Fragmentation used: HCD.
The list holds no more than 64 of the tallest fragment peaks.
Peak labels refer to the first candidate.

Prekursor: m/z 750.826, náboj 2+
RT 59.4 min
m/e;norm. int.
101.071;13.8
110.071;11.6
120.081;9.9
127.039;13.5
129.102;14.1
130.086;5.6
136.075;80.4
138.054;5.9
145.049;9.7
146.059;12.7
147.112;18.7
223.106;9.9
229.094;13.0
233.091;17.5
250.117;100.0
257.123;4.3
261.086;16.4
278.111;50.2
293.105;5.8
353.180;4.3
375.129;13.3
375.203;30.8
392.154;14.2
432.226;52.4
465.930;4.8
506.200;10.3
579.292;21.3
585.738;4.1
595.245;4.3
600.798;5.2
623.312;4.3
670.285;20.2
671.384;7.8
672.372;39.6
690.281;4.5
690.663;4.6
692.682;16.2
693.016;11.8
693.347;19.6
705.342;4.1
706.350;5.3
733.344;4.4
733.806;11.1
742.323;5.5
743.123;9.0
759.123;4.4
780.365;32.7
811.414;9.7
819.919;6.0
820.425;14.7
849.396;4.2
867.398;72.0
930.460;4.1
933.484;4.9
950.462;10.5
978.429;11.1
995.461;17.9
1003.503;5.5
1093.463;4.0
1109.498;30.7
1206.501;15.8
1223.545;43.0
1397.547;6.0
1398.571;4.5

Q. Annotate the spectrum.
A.
101.071 → imm(Q)
120.081 → imm(F)
129.102 → y1-H2O
130.086 → y1-NH3
136.075 → imm(Y)
147.112 → y1
229.094 → int NN
250.117 → a2
261.086 → b2-NH3
278.111 → b2
375.129 → b3-NH3
375.203 → y3
392.154 → b3
432.226 → y4
506.200 → b4
579.292 → y5
780.365 → y7
849.396 → y8-H2O
867.398 → y8
978.429 → y9-NH3
995.461 → y9
1109.498 → y10
1206.501 → y11-NH3
1223.545 → y11

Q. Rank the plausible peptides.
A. NYNNQSSNFGPMK (prob. 0.99)

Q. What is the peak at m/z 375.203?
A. m/z 375.203, ion y3, the last 3 residues (PMK), charge 1+.

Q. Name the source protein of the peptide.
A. Heterogeneous nuclear ribonucleoprotein A1 (HNRNPA1, P09651), residues 317 to 329 (shared; other genes: 2).